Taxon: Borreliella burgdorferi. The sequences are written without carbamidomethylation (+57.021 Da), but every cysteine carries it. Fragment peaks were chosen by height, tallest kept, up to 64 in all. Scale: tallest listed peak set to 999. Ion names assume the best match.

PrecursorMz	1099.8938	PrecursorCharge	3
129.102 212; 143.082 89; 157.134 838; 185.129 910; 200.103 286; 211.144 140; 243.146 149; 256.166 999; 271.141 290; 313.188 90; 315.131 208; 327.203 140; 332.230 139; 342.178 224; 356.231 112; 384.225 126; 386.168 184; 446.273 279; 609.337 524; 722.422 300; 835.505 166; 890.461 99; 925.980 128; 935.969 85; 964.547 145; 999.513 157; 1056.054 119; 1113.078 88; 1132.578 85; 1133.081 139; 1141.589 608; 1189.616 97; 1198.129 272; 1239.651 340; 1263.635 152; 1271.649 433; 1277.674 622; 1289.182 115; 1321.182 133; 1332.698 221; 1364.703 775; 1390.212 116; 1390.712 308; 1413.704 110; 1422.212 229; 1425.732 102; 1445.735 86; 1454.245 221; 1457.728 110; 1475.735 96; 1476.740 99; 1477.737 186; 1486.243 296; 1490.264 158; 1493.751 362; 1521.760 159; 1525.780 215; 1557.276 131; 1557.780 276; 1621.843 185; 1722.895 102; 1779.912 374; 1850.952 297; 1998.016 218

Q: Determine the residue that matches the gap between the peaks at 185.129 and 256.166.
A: For a gap of 71.037, the match is alanine (A), with residue mass 71.037.

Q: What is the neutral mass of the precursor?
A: 3296.660 Da, obtained as 3 × (m/z − 1.00728).

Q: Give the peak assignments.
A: y3 +GKK 332.230, y4 +N 446.273, y5 +Y 609.337, y6 +I 722.422, y7 +I 835.505, y8 +E 964.547, y11 +PSE 1277.674, y12 +S 1364.703, y13 +E 1493.751, y14 +K 1621.843, y15 +T 1722.895, y16 +G 1779.912, y16^2+ 890.461, y17 +A 1850.952, y17^2+ 925.980, y18 +F 1998.016, y18^2+ 999.513, y19^2+ +L 1056.054, y20^2+ +N 1113.078, y21^2+ +G 1141.589, y22^2+ +I 1198.129, y23^2+ +M(ox) 1271.649, y24^2+ +V 1321.182, y26^2+ +DS 1422.212, y27^2+ +A 1457.728, y28^2+ +G 1486.243, y29^2+ +A 1521.760, y30^2+ +A 1557.276, b2 +AI 185.129, b3 +A 256.166, b4 +A 327.203, b5 +G 384.225, y1-H2O 129.102, y13-H2O 1475.735, y21-H2O^2+ 1132.578, y21-NH3^2+ 1133.081, y22-NH3^2+ 1189.616, y23-CH4SO^2+ 1239.651, y24-CH4SO^2+ 1289.182, y26-CH4SO^2+ 1390.212, y26-NH3^2+ 1413.704, y27-CH4SO^2+ 1425.732, y28-CH4SO^2+ 1454.245, y28-NH3^2+ 1477.737, b17-H2O 1557.780, a2 157.134, a5 356.231, int. AA 143.082, int. AAG 200.103, int. AAGA 271.141, int. IAAG 313.188, int. AGAD 315.131, y26-CH4SO^2+ iso1 1390.712, y13-H2O iso1 1476.740

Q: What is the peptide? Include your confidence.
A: AIAAGADSVM(ox)IGNLFAGTKESPSEEIIYNGKK
Match confidence: very strong

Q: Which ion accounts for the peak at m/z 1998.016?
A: That's y18 at m/z 1998.016, in other words the last 18 residues (FAGTKESPSEEIIYNGKK), charge 1+.

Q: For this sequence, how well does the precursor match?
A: The expected m/z is 1099.8939, making the error -0.1 ppm.

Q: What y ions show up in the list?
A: y3, y4, y5, y6, y7, y8, y11, y12, y13, y14, y15, y16, y17, y18, y19, y20, y21, y22, y23, y24, y26, y27, y28, y29 and y30.

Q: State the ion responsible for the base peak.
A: m/z: 256.166 | Ion: b3 | Description: the first 3 residues (AIA), charge 1+